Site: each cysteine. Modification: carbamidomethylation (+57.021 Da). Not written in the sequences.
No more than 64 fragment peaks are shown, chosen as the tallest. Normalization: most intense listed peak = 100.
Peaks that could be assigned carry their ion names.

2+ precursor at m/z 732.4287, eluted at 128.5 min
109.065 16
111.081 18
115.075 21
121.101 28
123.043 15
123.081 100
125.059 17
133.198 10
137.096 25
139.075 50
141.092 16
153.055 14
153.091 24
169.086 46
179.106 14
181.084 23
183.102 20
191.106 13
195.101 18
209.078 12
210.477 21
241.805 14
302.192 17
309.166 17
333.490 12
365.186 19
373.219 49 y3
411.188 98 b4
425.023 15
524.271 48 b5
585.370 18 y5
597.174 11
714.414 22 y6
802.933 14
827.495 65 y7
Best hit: (pyro)-QLADLIIEVLPTR - high, 99%
PTMs: cyclisation to pyroglutamate on the N-terminus
Formula: C67H114N16O20
Theoretical neutral mass: 1462.8395 Da
Precursor mass error: +2.3 ppm
Share of listed intensity explained: 32%
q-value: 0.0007
Organism: Phaeodactylum tricornutum
Neutral mass: 1462.843 Da
Residues the ladder does not order: Q1-D4, V9-L10, P11-R13

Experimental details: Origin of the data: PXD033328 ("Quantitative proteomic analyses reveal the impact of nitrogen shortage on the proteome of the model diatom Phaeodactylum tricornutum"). organism=Phaeodactylum tricornutum. The sample: strain: Pt1 CCMP2561; material: cells; time: 7 days. Proteolytic enzyme: trypsin. Tandem mass spectra were obtained on Q Exactive HF by means of HCD fragmentation.